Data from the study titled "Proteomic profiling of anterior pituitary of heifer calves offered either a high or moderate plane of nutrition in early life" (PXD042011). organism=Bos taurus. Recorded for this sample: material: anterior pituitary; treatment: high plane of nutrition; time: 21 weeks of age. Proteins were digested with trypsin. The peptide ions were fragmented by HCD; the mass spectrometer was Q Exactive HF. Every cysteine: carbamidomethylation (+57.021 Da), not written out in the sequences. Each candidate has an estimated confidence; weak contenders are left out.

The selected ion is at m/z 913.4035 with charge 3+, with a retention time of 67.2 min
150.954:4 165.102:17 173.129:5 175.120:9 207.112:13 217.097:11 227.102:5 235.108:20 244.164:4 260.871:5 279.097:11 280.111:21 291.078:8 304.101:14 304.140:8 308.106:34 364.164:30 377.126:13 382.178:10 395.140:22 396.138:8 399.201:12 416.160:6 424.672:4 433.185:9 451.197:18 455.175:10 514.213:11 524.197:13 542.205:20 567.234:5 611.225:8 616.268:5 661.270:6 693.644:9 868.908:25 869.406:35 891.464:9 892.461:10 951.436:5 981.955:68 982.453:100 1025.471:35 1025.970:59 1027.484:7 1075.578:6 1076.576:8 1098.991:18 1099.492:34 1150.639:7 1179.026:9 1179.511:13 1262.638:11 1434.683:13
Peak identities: y1 175.120; y16(2+) 868.908; y18(2+) 981.955; y19(2+) 1025.471; y21(2+) 1179.026; b2 235.108; b3 382.178; b4 542.205; y8-NH3 951.436; b2-H2O 217.097; b3-H2O 364.164; b4-H2O 524.197; a2 207.112; a4 514.213; internal-SFC-H2O 377.126; internal-SFC 395.140; internal-FCF 455.175; y16(2+) isotope 869.406; y18(2+) isotope 982.453; y19(2+) isotope 1025.970
Candidates:
#1 FSFCFSPEPEAEAEAAPGPRPCER (90%)
Modifications: only the fixed ones
Molecular formula: C119H172N32O39S2
Calculated mass: 2737.1901 Da
Mass error: -0.5 ppm
Matched intensity: 59%
Taxon: Bos taurus
Order not shown by the fragments: F1-S2, P7-E8, P9-E23